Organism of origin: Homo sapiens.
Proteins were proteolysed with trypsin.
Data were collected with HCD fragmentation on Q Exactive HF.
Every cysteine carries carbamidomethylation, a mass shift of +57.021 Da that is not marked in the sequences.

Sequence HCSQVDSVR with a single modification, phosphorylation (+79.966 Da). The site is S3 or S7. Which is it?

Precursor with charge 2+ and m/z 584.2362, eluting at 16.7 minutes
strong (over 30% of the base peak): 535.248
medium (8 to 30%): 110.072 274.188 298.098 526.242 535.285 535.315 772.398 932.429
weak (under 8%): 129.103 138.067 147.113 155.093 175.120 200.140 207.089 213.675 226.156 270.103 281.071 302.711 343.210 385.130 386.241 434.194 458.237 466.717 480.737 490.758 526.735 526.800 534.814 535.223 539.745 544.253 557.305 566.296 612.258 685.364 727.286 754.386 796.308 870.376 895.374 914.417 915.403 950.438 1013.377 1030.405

The residue carrying it is S7: HCSQVDS[+79.9663]VR. b3 at 385.130, b5 at 612.258 and b6 at 727.286 can be matched with the modification on S7, but not with it on S3.

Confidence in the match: 99%
Identified fragments:
m/z 535.248: precursor-H3PO4²⁺
m/z 110.072: H immonium
m/z 772.398: y7-H3PO4
m/z 298.098: b2
m/z 932.429: y8-H3PO4
m/z 274.188: y2
m/z 175.120: y1
m/z 870.376: y7
m/z 796.308: b7-H3PO4
m/z 466.717: y8-H3PO4²⁺
m/z 343.210: y3-H3PO4
m/z 270.103: a2
m/z 1030.405: y8
m/z 685.364: y6-H3PO4
m/z 458.237: y4-H3PO4
m/z 895.374: b8-H3PO4
m/z 727.286: b6
m/z 557.305: y5-H3PO4
m/z 1013.377: y8-NH3
m/z 612.258: b5
m/z 385.130: b3